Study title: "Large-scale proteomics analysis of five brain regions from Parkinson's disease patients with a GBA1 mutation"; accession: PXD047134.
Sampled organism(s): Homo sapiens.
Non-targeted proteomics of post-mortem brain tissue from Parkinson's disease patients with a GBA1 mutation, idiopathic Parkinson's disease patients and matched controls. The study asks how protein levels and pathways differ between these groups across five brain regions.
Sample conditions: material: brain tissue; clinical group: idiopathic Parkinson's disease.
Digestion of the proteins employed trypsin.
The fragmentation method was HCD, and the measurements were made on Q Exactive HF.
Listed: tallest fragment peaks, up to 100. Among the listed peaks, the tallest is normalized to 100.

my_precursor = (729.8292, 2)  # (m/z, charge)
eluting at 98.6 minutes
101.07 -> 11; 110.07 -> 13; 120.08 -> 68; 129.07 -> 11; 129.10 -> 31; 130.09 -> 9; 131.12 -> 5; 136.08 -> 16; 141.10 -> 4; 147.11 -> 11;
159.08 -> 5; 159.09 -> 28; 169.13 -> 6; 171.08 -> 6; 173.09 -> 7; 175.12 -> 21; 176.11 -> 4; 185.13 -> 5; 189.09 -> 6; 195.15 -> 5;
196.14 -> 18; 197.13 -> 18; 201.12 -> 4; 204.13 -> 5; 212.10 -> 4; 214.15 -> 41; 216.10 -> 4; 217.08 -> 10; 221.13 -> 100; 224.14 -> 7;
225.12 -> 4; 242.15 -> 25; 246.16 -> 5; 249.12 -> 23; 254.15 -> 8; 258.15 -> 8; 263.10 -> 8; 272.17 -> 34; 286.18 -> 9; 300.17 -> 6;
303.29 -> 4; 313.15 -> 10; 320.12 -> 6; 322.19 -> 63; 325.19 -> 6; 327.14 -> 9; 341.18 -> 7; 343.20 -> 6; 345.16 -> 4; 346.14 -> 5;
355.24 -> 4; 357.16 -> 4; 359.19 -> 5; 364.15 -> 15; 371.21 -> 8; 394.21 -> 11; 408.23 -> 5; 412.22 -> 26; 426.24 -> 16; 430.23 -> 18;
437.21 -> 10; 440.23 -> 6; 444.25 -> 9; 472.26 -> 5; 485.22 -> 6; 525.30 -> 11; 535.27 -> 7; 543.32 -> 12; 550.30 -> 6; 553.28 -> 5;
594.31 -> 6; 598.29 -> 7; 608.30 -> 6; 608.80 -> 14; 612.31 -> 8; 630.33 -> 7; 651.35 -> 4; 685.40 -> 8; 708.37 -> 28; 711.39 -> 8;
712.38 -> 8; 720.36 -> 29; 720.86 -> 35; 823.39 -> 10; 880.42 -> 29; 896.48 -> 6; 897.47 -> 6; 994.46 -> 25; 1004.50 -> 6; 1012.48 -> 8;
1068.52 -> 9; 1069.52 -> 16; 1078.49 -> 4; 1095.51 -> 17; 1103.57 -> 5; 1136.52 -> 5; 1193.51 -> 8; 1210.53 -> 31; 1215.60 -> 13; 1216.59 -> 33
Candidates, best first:
1) TFDTNGDGTIDFR - very strong
Modified residues: none
Elemental formula: C62H91N17O24
Theoretical neutral mass: 1457.6423 Da
Precursor mass error: +1.1 ppm
Share of listed intensity explained: 35%
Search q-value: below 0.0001
Organism: Homo sapiens
Order taken from the database: T1-F2
Fragment assignments: y1 175.12; y2 322.19; y3 437.21; y4 550.30; y5 651.35; y6 708.37; y7 823.39; y8 880.42; y9 994.46; y10 1095.51; y11 1210.53; b2 249.12; b3 364.15; y10-NH3 1078.49; y11-NH3 1193.51; b3-H2O 346.14; a2 221.13; Imm-F 120.08